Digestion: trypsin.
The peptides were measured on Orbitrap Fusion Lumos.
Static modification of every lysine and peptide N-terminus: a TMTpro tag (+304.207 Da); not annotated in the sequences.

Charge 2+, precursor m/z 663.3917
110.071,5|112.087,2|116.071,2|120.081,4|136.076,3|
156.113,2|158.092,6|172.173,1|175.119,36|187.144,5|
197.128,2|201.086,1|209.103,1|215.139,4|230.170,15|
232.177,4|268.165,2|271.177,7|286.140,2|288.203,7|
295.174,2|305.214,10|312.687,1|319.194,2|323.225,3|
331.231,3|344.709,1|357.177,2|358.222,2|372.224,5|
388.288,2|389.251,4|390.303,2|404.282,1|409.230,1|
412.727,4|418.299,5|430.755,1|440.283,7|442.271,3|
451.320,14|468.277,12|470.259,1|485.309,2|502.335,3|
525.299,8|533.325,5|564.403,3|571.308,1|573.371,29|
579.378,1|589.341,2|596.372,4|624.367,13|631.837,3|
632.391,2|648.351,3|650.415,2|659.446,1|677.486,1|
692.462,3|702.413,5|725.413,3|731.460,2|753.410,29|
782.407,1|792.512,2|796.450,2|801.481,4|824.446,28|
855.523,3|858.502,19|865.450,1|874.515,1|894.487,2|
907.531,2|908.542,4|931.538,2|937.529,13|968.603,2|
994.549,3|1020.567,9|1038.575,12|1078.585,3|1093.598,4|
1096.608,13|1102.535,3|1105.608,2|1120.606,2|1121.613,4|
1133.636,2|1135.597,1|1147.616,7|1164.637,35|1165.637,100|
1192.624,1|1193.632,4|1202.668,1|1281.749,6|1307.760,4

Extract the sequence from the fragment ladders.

Precursor m/z 663.3917, charge 2+, neutral mass 1324.769 Da.

From the C-terminus, the y series, with water plus one proton (19.018) as its origin:
y1 175.119: +156.101 = R
y2 288.203: +113.084 = L/I
y3 389.251: +101.048 = T
y4 502.335: +113.084 = L/I
y5 573.371: +71.036 = A
y6 702.413: +129.042 = E
y7 801.481: +99.068 = V
y8 858.502: +57.021 = G
End of the y ladder to MH+: 467.27 = Y with the terminal +304.21

From the N-terminus, the b series, with one proton (1.007) as its origin:
b1 468.277: +467.270 = Y with the terminal +304.21
b2 525.299: +57.022 = G
b3 624.367: +99.068 = V
b4 753.410: +129.043 = E
b5 824.446: +71.036 = A
b6 937.529: +113.083 = L/I
b7 1038.575: +101.046 = T
Subtracting water and the last b ion from MH+: 269.19 = a mass that would fit L/I + R

Assigned peptide YGVEALTLR, theoretical mass 1324.768 Da. The steps do not tell L from I, so the letters chosen there are not shown by the ladders.

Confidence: 99%
Fragment ions: y1 (175.119), b4 (753.410), y5 (573.371), b5 (824.446), y8 (858.502), b6 (937.529), b3 (624.367), b1 (468.277), b7 (1038.575), whole tag (305.214), b7-H2O (1020.567), b2 (525.299), y2 (288.203), a1 (440.283), y2-NH3 (271.177), y1-NH3 (158.092), y3-NH3 (372.224), int(LT-CO) (187.144), y6 (702.413), y3 (389.251), int(LT) (215.139), a3 (596.372), y7 (801.481), y4 (502.335), a4 (725.413), Y immonium (136.076), int(GVEA) (357.177), y4-NH3 (485.309), a5 (796.450), int(LT-H2O) (197.128), R-NH3 immonium (112.087), int(GVE) (286.140), int(EA) (201.086)